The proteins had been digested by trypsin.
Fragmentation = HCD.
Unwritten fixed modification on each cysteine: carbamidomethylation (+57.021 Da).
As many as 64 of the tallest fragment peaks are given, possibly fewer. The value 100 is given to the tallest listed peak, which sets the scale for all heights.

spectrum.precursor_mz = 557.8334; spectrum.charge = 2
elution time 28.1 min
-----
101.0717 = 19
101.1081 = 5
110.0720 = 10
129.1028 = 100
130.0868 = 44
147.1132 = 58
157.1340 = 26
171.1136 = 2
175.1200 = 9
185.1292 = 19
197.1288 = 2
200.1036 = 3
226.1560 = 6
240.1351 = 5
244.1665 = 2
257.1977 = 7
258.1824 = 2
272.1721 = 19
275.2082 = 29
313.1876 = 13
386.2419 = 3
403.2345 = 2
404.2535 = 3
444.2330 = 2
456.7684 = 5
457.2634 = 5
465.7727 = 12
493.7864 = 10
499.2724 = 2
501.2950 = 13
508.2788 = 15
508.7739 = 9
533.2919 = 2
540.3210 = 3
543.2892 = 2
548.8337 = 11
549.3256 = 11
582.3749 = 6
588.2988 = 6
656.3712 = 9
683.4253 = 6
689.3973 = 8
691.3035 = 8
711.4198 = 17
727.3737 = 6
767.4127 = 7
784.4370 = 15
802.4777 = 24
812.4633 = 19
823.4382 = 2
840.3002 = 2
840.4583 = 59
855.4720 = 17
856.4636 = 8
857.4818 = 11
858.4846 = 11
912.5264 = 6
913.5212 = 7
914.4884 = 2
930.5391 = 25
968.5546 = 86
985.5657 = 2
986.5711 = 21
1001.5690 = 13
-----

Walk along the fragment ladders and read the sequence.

The precursor ion at m/z 557.8334 carries charge 2+, so its neutral mass is 1113.652 Da.

Take water plus a proton (19.018) as the start and read the y series from the C-terminus:
y1 147.1132: +128.0954 = K
y2 275.2082: +128.0950 = K
y3 404.2535: +129.0453 = E
y4 533.2919: +129.0384 = E
y5 689.3973: +156.1054 = R
y6 802.4777: +113.0804 = L/I
y7 930.5391: +128.0614 = Q
y8 1001.5690: +71.0299 = A
From the end of the y ladder to the whole peptide (MH+): 113.09 = L/I

In the b series, reading runs from the N-terminus and begins at a proton (1.007):
b2 185.1292: +184.1219 = a gap, perhaps A + L/I
b3 313.1876: +128.0584 = Q
b5 582.3749: +269.1873 = a gap, perhaps L/I + R
b6 711.4198: +129.0449 = E
b7 840.4583: +129.0385 = E
b8 968.5546: +128.0963 = K
Last b -> MH+ - H2O (whole peptide): 128.09 = K

The matched sequence, LAQIREEKK, has a theoretical mass of 1113.651 Da. The ladders do not distinguish L from I.

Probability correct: 99%
Peak annotations: 147.1132 is y_1 | 275.2082 is y_2 | 404.2535 is y_3 | 533.2919 is y_4 | 689.3973 is y_5 | 802.4777 is y_6 | 930.5391 is y_7 | 465.7727 is y_7++ | 1001.5690 is y_8 | 501.2950 is y_8++ | 185.1292 is b_2 | 313.1876 is b_3 | 582.3749 is b_5 | 711.4198 is b_6 | 840.4583 is b_7 | 968.5546 is b_8 | 129.1028 is y_1-H2O | 130.0868 is y_1-NH3 | 257.1977 is y_2-H2O | 258.1824 is y_2-NH3 | 386.2419 is y_3-H2O | 912.5264 is y_7-H2O | 913.5212 is y_7-NH3 | 456.7684 is y_7-H2O++ | 457.2634 is y_7-NH3++ | 823.4382 is b_7-NH3 | 157.1340 is a_2 | 683.4253 is a_6 | 812.4633 is a_7 | 548.8337 is prec-H2O++ | 549.3256 is prec-NH3++ | 200.1036 is internal AQ | 543.2892 is internal REEK | 101.0717 is imm(Q) | 101.1081 is imm(K)